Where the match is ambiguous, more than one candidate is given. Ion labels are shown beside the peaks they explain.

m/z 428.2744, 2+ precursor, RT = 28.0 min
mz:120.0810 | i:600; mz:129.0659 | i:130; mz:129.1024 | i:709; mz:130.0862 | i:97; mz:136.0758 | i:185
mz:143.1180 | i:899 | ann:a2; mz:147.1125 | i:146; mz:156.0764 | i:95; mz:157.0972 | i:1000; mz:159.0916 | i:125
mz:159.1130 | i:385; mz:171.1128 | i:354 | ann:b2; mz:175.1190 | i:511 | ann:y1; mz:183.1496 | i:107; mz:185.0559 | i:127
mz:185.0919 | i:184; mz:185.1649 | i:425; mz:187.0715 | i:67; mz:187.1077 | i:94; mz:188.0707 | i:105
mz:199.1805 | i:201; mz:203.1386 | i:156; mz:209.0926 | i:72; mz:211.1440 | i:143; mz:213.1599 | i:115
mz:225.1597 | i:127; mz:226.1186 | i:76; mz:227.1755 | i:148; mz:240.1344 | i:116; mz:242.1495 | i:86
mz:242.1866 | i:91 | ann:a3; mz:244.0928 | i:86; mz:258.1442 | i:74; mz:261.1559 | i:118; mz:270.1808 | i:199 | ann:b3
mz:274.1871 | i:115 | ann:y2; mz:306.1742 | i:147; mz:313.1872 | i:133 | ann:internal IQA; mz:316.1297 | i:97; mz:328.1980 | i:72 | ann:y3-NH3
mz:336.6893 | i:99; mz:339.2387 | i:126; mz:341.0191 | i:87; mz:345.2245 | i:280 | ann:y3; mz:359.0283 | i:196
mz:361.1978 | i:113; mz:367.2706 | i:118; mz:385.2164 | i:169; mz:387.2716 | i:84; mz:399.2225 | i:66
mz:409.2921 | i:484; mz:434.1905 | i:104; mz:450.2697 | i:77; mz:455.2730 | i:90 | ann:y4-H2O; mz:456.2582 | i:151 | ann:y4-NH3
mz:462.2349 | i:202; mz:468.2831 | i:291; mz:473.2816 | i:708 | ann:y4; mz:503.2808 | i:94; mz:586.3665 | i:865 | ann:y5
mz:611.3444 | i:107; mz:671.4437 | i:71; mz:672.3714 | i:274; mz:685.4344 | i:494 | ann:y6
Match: GLVIQAVR - 0.99
Chemical formula: C38H70N12O10
Calculated monoisotopic mass: 854.5338 Da
Matched intensity: 35%
Cleavages seen: 6 of 7
Protein: Erlin-2 (Erlin2, Q8BFZ9)
Protein positions: 162-169
Species: Mus musculus
Cleavage: one end was not made by the enzyme

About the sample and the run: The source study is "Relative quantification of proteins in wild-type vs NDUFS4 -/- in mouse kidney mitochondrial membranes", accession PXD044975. Sample: Mus musculus. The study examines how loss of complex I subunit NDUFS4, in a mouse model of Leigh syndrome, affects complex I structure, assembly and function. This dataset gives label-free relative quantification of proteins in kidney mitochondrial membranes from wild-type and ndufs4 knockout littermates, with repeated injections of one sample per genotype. Conditions of this sample: material: kidney mitochondrial membranes; genotype: wild type; health: healthy; time: age 4-5 weeks. Protease for the digest: trypsin. The mass spectrometer used was Q Exactive HF, with HCD as the fragmentation method.